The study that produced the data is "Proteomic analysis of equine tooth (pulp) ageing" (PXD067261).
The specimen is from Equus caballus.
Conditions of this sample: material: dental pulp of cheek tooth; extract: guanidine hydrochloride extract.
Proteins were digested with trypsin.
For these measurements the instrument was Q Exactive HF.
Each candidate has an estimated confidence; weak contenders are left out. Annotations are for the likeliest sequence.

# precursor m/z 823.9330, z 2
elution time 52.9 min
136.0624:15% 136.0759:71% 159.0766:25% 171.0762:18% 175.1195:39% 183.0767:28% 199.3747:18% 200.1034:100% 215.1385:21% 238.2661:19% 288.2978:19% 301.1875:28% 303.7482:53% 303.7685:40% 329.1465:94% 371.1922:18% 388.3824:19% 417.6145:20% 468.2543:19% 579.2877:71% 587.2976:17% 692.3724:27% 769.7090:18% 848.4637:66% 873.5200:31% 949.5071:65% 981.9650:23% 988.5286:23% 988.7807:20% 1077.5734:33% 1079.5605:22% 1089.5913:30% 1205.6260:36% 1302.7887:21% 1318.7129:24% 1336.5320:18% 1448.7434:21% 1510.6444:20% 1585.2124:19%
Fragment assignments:
mz,ion
159.0766,internal TG
175.1195,y1
183.0767,b2-NH3
200.1034,b2
329.1465,b3
371.1922,internal QEL
579.2877,y5
692.3724,y6
848.4637,y8
949.5071,y9
1077.5734,y10
1205.6260,y11
1318.7129,y12
Candidates, best first:
  AQELQQTGVLGAFER	99%
Molecular formula: C71H115N21O24
Theoretical neutral mass: 1645.8424 Da
Precursor error: +5.5 ppm
Matched intensity: 49%
Backbone bonds with an ion: 9 of 14
Protein: Laminin subunit beta 2 (LAMB2, F7BK38)
Neutral mass: 1645.851 Da